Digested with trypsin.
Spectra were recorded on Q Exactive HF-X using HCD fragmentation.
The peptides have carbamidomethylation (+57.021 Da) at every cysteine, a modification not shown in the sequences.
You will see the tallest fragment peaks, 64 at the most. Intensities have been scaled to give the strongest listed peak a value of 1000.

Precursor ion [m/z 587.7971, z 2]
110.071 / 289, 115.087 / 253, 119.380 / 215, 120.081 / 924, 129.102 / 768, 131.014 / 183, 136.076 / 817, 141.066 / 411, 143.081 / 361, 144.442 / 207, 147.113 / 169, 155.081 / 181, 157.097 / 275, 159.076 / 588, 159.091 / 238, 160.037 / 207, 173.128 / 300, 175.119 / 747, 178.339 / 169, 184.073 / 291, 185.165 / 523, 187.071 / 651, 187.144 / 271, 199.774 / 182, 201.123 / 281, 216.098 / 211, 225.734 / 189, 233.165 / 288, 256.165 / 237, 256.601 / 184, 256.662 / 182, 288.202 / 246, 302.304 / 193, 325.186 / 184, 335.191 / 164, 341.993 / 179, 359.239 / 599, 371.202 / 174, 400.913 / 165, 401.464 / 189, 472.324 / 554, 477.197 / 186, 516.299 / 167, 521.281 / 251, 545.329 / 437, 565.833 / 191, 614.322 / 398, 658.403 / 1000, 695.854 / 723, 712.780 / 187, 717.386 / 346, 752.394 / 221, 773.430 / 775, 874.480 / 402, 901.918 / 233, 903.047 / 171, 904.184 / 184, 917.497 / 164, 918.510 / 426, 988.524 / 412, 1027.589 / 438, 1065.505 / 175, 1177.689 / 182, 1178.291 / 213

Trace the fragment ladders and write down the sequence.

The precursor ion (m/z 587.7971, charge 2+) has a neutral mass of 1173.580 Da.

y series, read from the C-terminus, starting from water plus a proton (19.018):
y1 175.119: +156.101 = R
y2 288.202: +113.083 = L/I
y3 359.239: +71.037 = A
y4 472.324: +113.085 = L/I
y5 658.403: +186.079 = W
y6 773.430: +115.027 = D
y7 874.480: +101.050 = T
y8 988.524: +114.044 = N
Beyond the last y ion, up to the whole peptide (MH+): 186.06 = a gap consistent with W, or A + D, or E + G

Together the steps give [gap 186.06]NTDWLALR, with each open stretch written as its mass. I and L are not distinguished.

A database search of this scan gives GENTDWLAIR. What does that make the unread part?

186.06 Da is GE, whose residues add up to 186.064.
Total: 1173.578 Da calculated, 1173.580 Da from the precursor.

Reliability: firm
Fragment matches:
mz,ion
658.403,y(5)
773.430,y(6)
175.119,y(1)
187.071,b(2)
359.239,y(3)
159.076,a(2)
472.324,y(4)
988.524,y(8)
874.480,y(7)
288.202,y(2)
159.091,Imm-W